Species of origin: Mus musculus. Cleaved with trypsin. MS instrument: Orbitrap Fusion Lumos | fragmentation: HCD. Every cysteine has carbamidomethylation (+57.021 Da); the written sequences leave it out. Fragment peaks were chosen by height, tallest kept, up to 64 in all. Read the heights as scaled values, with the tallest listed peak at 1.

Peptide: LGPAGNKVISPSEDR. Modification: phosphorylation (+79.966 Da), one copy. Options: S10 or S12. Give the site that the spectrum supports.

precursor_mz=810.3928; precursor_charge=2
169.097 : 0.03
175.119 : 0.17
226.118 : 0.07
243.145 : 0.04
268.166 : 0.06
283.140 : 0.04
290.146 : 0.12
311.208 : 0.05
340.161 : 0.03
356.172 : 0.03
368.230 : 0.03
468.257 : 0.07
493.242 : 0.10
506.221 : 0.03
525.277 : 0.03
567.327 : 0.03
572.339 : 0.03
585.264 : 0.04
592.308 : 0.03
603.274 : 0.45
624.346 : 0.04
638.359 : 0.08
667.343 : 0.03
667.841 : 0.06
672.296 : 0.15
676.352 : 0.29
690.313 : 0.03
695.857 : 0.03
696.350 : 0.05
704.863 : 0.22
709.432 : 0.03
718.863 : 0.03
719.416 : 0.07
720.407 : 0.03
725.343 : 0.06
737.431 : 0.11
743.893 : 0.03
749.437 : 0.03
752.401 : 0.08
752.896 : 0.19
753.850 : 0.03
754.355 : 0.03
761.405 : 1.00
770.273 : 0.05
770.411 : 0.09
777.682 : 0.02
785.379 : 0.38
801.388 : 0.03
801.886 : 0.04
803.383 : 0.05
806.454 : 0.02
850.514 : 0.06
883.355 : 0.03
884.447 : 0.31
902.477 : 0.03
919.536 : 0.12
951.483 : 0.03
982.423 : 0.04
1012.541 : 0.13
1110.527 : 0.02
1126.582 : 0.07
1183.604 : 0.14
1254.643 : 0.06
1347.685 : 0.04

For y4 at 506.221 and y5 at 603.274, S10 gives a match and placement on S12 gives none. The modification is located at S10, i.e. LGPAGNKVIS[Phospho]PSEDR.

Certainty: firm
Annotated peaks:
ion	m/z
y1 +R	175.119
y2 +D	290.146
y4 +SE	506.221
y5 +P	603.274
y6 +S[Phospho]	770.273
y7 +I	883.355
y8 +V	982.423
y9 +K	1110.527
y13^2	725.343
y14^2 +G	753.850
b3 +LGP	268.166
b7	638.359
b8 +V	737.431
b9 +I	850.514
y5-H2O	585.264
y6-H3PO4	672.296
y7-H3PO4	785.379
y8-H3PO4	884.447
y9-H3PO4	1012.541
y10-H3PO4	1126.582
y12-H3PO4	1254.643
y13-H3PO4^2	676.352
y14-H3PO4^2	704.863
b6-NH3	493.242
b8-H2O	719.416
b8-NH3	720.407
b10-H3PO4	919.536
b14-H3PO4	1347.685
a8	709.432
prec-H3PO4^2	761.405
prec-H2O^2	801.388
prec-NH3^2	801.886
int. PA	169.097
int. GPA	226.118
int. NK	243.145
int. GPAG	283.140
int. PAGN	340.161
int. PAGNK	468.257
int. PAGNKV	567.327
y14^2+i	754.355